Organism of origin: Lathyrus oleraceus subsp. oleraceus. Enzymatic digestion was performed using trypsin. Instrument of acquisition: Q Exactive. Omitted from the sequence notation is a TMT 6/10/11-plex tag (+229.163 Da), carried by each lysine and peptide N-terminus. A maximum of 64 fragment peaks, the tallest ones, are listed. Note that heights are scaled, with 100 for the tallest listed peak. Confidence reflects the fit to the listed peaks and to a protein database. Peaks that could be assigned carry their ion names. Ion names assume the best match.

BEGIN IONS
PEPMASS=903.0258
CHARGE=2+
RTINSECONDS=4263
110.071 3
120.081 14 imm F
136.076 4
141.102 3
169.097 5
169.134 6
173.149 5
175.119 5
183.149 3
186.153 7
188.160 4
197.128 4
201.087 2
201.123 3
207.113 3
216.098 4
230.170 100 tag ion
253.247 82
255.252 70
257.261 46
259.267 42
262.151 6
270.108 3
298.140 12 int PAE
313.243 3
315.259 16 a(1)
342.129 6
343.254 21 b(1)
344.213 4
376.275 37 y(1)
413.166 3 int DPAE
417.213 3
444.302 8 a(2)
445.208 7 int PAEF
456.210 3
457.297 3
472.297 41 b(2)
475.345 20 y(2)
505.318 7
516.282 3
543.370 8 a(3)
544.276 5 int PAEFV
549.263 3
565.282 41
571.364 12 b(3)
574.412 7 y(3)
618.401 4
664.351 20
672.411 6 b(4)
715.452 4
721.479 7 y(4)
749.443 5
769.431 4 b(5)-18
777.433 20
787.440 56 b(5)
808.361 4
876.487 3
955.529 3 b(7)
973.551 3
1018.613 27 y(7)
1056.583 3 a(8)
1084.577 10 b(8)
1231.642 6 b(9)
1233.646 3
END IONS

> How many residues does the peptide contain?
It has 12 residues.

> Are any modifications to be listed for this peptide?
No, there is none to report.

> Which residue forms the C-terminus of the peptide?
Residue: lysine (K).

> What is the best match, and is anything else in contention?
IEVTDPAEFVVK (prob. 0.99)
Probable second peptide in the scan: YGDVLPVSGDLAQKPIAPEDAAMMQSAESR (4+), giving y(1) 175.119, y(2) 262.151, y(5) 549.263, b(3) 565.282, b(4) 664.351, b(5) 777.433, y(7) 808.361, b(7) 973.551